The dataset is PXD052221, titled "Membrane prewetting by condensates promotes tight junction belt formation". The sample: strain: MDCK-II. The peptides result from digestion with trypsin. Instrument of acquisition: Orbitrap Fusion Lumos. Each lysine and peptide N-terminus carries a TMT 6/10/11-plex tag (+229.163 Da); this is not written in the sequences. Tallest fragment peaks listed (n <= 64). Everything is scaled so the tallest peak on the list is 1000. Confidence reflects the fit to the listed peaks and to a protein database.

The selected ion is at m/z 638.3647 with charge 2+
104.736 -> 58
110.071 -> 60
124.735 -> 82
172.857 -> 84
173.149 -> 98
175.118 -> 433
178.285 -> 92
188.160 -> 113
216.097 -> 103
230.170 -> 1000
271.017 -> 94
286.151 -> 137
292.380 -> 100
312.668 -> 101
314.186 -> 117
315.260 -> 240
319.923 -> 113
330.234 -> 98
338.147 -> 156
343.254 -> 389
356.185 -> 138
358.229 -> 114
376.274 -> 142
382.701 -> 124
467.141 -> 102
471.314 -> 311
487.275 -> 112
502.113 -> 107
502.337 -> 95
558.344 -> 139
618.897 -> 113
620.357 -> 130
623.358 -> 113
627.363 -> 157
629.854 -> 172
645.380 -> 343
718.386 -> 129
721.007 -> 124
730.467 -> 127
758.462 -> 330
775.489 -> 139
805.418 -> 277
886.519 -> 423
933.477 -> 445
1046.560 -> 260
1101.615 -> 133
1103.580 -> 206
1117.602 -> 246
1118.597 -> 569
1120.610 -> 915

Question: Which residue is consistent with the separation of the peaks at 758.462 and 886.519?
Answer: The interval measures 128.057 and matches glutamine (Q), residue mass 128.059.

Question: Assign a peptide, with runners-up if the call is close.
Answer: LQSSLQSQR, 99%

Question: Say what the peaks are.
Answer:
175.118	y1
718.386	y6
805.418	y7
933.477	y8
343.254	b1
471.314	b2
558.344	b3
645.380	b4
758.462	b5
886.519	b6
1101.615	b8
286.151	y2-NH3
627.363	b4-H2O
315.260	a1
730.467	a5
629.854	precursor-NH3 2+
230.170	cleaved tag

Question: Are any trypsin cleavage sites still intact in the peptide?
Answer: No site was missed.

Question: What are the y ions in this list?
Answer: y1, y6, y7 and y8.